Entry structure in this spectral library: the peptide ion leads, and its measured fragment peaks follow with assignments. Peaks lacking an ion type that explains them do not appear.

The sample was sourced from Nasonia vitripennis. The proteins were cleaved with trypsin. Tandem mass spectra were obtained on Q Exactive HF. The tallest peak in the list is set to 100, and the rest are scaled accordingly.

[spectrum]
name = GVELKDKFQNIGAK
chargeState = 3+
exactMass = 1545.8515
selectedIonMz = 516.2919
     Mass        RA     label
-----------------------------
  120.081         6 F immonium
  129.102       100        a2
  130.086         9    y1-NH3
  147.113        10        y1
  157.097        22        b2
  200.140         2    y2-H2O
  201.123         1    y2-NH3
  218.150         3        y2
  244.129         3 internal KD
  275.171         9        y3
  286.138         9        b3
  372.223         1 internal KDK
  388.255         4        y4
  399.219         3        b4
  502.300         6        y5
  510.777         4    y9(2+)
  574.824        13   y10(2+)
  613.329         3    y6-NH3
  622.850         2 y11-NH3(2+)
  630.357         6        y6
  631.365        15   y11(2+)
  686.880        15 y12-H2O(2+)
  695.887        18   y12(2+)
  777.420         6        y7
  905.521         4        y8
 1003.523         1    y9-NH3
 1004.531         1 y9-NH3 13C
 1020.545        10        y9
Est. probability: 99%

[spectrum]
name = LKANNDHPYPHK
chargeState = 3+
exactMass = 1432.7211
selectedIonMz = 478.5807
     Mass        RA     label
-----------------------------
  110.072        22 H immonium
  129.102       100    y1-H2O
  130.087        11    y1-NH3
  147.113        17        y1
  235.119         8 internal HP
  242.186         7        b2
  266.163         3    y2-H2O
  284.173         2        y2
  321.174         3    y5(2+)
  363.212         6    y3-H2O
  381.226        18        y3
  440.884         2   y11(3+)
  561.261         6    y9(2+)
  587.772        15 y10-H2O(2+)
  596.779        32   y10(2+)
  641.339        14        y5
  660.825         9   y11(2+)
  778.403         2        y6
  793.400         2        b7
Est. probability: 99%

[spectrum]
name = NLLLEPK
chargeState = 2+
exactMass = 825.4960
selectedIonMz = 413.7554
     Mass        RA     label
-----------------------------
   70.066         6 P immonium
   84.081         9 K-NH3 immonium
   86.097        58 L/I immonium
   87.056         7        a1
  129.102        19    y1-H2O
  130.086         3    y1-NH3
  147.113         9        y1
  199.181         9 internal LL-CO
  200.139       100        a2
  226.155        10    y2-H2O
  227.176         7 internal LL
  228.134        24        b2
  244.165        93        y2
  341.218         8        b3
  355.197        21    y3-H2O
  373.209         7        y3
  486.292        24        y4
  599.375        31        y5
Est. probability: 99%

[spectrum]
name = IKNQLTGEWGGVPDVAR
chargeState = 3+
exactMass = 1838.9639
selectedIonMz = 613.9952
     Mass        RA     label
-----------------------------
  159.091        28 W immonium
  175.119         8        y1
  187.070         4 internal GE
  213.086         4 internal PD
  243.107         4 internal NQ
  279.155        30    y5(2+)
  288.118         5 internal TGE
  345.223        20        y3
  460.252         8        y4
  540.275         5    y5-NH3
  557.302       100        y5
  713.396        18        y7
  770.413        35        y8
  867.446         4    b8-NH3
  884.479         8        b8
  956.493         8        y9
 1184.599         9       b11
Est. probability: 99%

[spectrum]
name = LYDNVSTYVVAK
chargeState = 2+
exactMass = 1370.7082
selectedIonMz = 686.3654
     Mass        RA     label
-----------------------------
  129.102        77    y1-H2O
  130.087        21    y1-NH3
  136.076       100 Y immonium
  147.112        36        y1
  189.086         8 internal ST
  201.123        11    y2-NH3
  218.150        16        y2
  230.077         8 internal DN
  249.159        62        a2
  277.155        14        b2
  317.218        16        y3
  392.181         9        b3
  767.430        45        y7
  866.490         9        y8
 1095.568        29       y10
Est. probability: 90%